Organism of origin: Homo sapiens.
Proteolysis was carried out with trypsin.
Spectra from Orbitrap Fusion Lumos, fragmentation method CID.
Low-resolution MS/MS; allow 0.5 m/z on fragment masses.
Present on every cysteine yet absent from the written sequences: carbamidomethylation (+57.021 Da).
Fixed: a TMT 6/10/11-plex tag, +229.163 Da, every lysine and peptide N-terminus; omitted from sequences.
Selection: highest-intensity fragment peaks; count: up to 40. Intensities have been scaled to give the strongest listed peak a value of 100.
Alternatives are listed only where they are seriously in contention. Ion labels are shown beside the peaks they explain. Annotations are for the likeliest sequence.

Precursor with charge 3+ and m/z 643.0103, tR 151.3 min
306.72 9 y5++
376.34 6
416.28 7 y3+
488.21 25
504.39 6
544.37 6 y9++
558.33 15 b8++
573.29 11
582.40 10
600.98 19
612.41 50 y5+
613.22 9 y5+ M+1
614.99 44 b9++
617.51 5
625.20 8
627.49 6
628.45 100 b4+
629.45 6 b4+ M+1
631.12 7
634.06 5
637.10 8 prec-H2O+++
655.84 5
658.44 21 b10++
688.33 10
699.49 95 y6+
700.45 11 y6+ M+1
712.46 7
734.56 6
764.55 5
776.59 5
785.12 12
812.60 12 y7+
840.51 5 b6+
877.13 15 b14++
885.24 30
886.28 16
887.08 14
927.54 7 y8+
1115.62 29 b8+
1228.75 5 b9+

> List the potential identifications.
LDGIPDCDISPVQIR, 99%

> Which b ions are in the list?
b4, b6, b8, b9, b10 and b14.